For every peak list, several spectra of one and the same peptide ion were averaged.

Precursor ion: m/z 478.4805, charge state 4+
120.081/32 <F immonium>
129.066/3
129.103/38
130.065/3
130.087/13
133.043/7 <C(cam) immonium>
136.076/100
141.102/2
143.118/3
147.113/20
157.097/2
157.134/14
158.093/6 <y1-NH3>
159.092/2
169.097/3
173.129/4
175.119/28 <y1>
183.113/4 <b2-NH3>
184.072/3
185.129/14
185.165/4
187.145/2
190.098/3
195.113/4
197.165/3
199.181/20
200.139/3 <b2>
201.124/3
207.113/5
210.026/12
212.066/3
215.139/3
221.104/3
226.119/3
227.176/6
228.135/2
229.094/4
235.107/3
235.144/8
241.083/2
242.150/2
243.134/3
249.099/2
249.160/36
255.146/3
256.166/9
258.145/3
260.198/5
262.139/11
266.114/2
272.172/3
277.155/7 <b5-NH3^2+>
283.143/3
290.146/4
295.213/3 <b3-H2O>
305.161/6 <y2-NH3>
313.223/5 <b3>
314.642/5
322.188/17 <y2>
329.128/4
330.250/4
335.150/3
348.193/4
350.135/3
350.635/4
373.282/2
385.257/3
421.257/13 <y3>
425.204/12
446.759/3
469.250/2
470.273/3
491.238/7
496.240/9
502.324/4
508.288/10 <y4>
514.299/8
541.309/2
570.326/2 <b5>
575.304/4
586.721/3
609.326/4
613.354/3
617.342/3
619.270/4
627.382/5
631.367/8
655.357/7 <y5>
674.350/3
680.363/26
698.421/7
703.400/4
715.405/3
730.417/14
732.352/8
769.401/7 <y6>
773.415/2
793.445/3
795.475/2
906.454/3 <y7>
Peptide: KALQEC[Carbamidomethyl]M[Oxidation]QHNFSVFR - 0.99
PTMs: carbamidomethylation on C6 and oxidation on M7; Theoretical neutral mass: 1909.8927 Da; Residues the ladder does not order: K1-A2, Q4-E5, C6-Q8

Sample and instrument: The sample comes from Escherichia coli. Precursors were fragmented using HCD.